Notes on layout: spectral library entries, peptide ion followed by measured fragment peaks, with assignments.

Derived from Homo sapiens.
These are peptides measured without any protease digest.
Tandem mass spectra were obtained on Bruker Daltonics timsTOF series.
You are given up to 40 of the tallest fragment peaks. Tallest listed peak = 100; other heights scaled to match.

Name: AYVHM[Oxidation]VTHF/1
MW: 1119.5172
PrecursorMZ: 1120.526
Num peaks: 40
404.188 2 y3
443.237 2
471.217 2
526.272 3
554.269 7 b5-CH4SO
560.277 2
586.296 4 y5-CH4SO
618.264 15 b5
650.290 7 y5
653.330 2 b6-CH4SO
654.342 4
689.342 1 a6
717.330 24 b6
723.351 7 y6-CH4SO
736.373 5
754.383 8 b7-CH4SO
756.370 2
774.390 3
787.350 9 y6
800.374 7 b7-H2O
818.379 18 b7
822.404 2
863.447 4
873.437 4
884.422 3
886.414 6 y7
891.435 7 b8-CH4SO
909.439 2
927.435 2 a8
938.432 4
955.443 9 b8
956.434 2 b8 M+1
973.455 7
994.492 2
1020.508 1
1029.478 2
1038.517 4
1056.522 100 p-CH4SO
1102.506 12 p-H2O
1124.872 1
Conf.: firm

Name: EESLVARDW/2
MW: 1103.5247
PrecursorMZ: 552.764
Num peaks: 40
328.119 5
395.193 11
413.200 9
423.186 13
441.193 10 b4-H2O
451.280 5
452.188 8
465.205 8
476.221 13 y3
521.243 5
529.248 5 y4-H2O
540.339 6
547.258 79 y4
550.495 5
570.297 8
629.341 5
646.325 100 y5
665.342 5
710.343 5
713.346 9
714.407 5
728.358 18
732.346 5
759.401 23 y6
762.321 6
793.415 9
810.423 6
829.391 5
842.436 7
846.437 70 y7
860.419 6
894.361 5
900.440 7 b8
955.510 12
972.594 5
975.488 5 y8
1022.522 7
1049.596 8
1075.661 7
1106.552 19
Conf.: firm

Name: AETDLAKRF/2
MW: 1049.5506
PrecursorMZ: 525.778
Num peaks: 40
400.204 4
417.159 6 b4
450.276 8 y3
490.256 10 y8²⁺
502.255 3
504.290 4 y4-NH3
521.313 30 y4
584.342 3
586.293 4
634.396 32 y5
649.295 3
703.404 11
704.385 3
723.361 4
733.408 3
749.424 37 y6
751.425 3
787.343 6
787.443 5
808.436 3
817.417 3
822.463 5
824.395 7
832.461 6 y7-H2O
834.448 4
850.472 100 y7
857.317 3
866.485 22
885.452 8 b8
903.482 6
922.504 10
932.518 4
937.420 3
943.483 3
961.507 13 y8-H2O
979.513 7 y8
1023.517 3
1032.532 18
1035.524 3
1050.548 61 p
Conf.: firm

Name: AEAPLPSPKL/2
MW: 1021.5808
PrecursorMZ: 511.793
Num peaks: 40
226.149 2 int(PK)
273.643 2
340.199 2
355.217 2
357.245 18 y3
395.224 7 int(PLPS)
410.236 5 int(PSPK)
437.240 3 b9-H2O²⁺
444.278 7 y4
455.264 2
455.750 3
478.262 2
482.260 3 b5
523.316 10 y5-H2O
536.312 2
541.329 83 y5
564.298 2
570.659 2
578.297 2
620.367 2 int(PLPSPK)
654.415 21 y6
665.370 2
691.417 3
698.303 3
701.368 2
711.429 2
733.447 4 y7-H2O
736.366 2
751.466 100 y7
765.468 2
772.421 2
804.431 2
805.495 2
822.499 74 y8
907.520 4
915.510 4
933.543 2 y9-H2O
1021.606 5
1023.624 25
1024.556 3
Conf.: firm

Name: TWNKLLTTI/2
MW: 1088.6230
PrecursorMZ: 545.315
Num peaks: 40
378.706 23
409.224 22
412.210 24
469.311 41 int(NKLL)
530.271 23 b4
560.341 26
643.355 48 b5
653.389 29
671.408 23
673.361 53
711.392 33
716.430 22
726.389 41
730.401 24
731.353 29
739.378 23
744.405 47
746.385 33
756.418 70
757.409 30
766.478 33
774.421 100
776.443 51
802.498 66 y7
813.440 31
816.440 24
822.426 40
839.420 25
840.461 32 b7-NH3
844.436 44
858.461 24
859.469 72
887.508 89
911.562 39
940.524 32 b8-H2O
958.536 61 b8
975.523 78
1072.604 28
1089.636 35 p
1913.009 37
Conf.: firm